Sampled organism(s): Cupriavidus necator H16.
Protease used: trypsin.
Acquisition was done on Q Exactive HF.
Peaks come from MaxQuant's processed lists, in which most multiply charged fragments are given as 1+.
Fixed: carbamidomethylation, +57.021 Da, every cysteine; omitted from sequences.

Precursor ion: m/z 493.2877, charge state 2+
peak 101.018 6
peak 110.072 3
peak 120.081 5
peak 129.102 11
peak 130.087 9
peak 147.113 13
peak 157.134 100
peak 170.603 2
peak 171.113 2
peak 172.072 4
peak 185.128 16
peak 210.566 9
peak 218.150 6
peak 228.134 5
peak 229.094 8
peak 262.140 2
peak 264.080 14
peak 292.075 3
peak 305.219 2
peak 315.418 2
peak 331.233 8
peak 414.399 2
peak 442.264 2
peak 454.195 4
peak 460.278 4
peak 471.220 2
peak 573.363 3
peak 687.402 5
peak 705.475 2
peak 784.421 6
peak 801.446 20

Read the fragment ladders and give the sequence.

The precursor m/z of 493.2877 at charge 2+ translates to a neutral mass of 984.561 Da.

We read the y series from the C-terminus, starting from water plus a proton (19.018):
y1 147.113: +128.095 = K
y2 218.150: +71.037 = A
y3 331.233: +113.083 = L/I
y4 460.278: +129.045 = E
y5 573.363: +113.085 = L/I
y? 687.402: +114.039 = tentatively N, or G + G
y? 801.446: +114.044 = N
Delta (MH+ - last y): 184.12 = a gap that could be A + L/I

These singly charged ions give only part of the sequence: {184.12}N{114.039}LELAK. Leu and Ile weigh the same, so both are written L.

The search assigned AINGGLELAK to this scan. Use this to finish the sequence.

The gap of 184.12 is AI, calculated 184.121.
The gap of 114.039 is GG, calculated 114.043.
The peptide's calculated mass is 984.560 Da.

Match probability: 0.99
Identified fragments:
157.134 → a2
801.446 → y8
185.128 → b2
147.113 → y1
129.102 → y1-H2O
130.087 → y1-NH3
229.094 → internal NGG
331.233 → y3
218.150 → y2
784.421 → y8-NH3
687.402 → y7
228.134 → internal IN
460.278 → y4
172.072 → internal NG
573.363 → y5
442.264 → y4-H2O
171.113 → internal GL